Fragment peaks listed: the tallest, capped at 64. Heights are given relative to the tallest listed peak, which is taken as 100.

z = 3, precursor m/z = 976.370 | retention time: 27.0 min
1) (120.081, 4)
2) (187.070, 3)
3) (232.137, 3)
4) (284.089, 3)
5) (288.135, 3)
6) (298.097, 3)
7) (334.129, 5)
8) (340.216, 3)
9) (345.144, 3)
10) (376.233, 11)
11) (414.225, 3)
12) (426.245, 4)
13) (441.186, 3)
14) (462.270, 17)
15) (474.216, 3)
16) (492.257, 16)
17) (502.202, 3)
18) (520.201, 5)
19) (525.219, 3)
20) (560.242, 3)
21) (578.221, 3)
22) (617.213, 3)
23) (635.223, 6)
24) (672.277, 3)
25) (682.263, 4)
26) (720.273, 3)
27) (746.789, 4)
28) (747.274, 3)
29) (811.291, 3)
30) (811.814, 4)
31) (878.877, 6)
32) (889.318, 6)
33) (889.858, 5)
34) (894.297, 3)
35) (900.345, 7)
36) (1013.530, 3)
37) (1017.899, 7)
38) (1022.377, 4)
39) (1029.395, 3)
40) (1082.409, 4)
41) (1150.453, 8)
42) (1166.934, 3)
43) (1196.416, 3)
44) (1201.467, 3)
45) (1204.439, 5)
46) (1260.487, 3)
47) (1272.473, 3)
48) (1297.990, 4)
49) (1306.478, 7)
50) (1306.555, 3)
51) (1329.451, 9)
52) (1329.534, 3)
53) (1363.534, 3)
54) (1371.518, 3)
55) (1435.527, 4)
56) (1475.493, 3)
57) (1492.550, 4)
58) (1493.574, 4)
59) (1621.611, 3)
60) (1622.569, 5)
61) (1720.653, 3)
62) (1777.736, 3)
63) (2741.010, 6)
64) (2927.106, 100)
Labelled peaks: 232.14 [y2 +GR], 492.26 [y4 +PY], 900.35 [y5 +C[+305.0682]], 1029.40 [y6 +E], 1272.47 [y8 +NE], 1492.55 [y10 +YG], 746.79 [y10²⁺], 1621.61 [y11 +E], 811.29 [y11²⁺], 1720.65 [y12 +V], 1017.90 [y15²⁺ +EQG], 1082.41 [y16²⁺ +E], 1204.44 [y18²⁺ +DE], 2741.01 [y21 +FGE], 187.07 [b2 +AD], 520.20 [b5 +FGE], 635.22 [b6 +D], 1022.38 [b9 +EEE], 1435.53 [b13], 1475.49 [y10-NH3], 502.20 [b5-H2O], 617.21 [b6-H2O], 120.08 [imm F]
Candidate sequences: {"ADFGEDEEEQGVEYGNEEC[+305.0682]PYGR": 0.90}
Calculated mass: 2926.0818 Da; Explained intensity: 29%; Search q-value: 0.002; Precursor neutral mass: 2926.088 Da

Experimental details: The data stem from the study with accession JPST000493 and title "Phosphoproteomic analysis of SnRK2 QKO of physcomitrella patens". Experimental condition: organism: Physcomitrella patens. Digested with trypsin. Data were collected on TripleTOF 5600.